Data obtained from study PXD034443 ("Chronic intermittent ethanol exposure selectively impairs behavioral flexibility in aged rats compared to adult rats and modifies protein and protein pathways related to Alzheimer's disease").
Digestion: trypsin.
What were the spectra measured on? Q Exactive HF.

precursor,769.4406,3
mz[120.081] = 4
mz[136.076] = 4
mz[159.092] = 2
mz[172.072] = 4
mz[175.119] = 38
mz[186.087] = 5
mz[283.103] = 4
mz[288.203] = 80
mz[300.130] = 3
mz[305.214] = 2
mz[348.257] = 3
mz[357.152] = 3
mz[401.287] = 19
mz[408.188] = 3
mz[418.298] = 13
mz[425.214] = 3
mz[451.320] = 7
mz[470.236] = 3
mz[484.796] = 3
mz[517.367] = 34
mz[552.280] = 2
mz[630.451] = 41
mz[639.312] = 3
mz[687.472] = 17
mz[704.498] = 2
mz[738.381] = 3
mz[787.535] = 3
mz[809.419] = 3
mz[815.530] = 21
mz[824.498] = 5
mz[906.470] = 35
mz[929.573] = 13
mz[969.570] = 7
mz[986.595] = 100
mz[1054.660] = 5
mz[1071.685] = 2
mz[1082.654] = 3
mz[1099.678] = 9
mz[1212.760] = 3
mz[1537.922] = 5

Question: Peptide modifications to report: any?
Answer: Yes, report a TMTpro tag on the N-terminus and trioxidation on C16.

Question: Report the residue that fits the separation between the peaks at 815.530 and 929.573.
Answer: A difference of 114.043 is observed; it matches asparagine (N), residue mass 114.043.

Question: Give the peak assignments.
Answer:
986.595	b_7
288.203	y_2
630.451	b_3
175.119	y_1
906.470	y_8
517.367	b_2
815.530	b_5
401.287	y_3
687.472	b_4
418.298	b_1
929.573	b_6
1099.678	b_8
969.570	b_7-NH3
186.087	internal GQ
172.072	internal NG
639.312	y_5
300.130	internal GQN
357.152	internal GQNG
1212.760	b_9
738.381	y_6
809.419	y_7
1082.654	b_8-NH3
787.535	a_5
1071.685	a_8
305.214	tag ion
552.280	y_4

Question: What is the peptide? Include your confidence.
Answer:
#1 (tmtpro)-LVIGQNGILSTPAVSC(triox)IIR, 90%

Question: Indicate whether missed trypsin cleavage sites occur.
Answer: The peptide contains none.

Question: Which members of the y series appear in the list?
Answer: y1, y2, y3, y4, y5, y6, y7 and y8.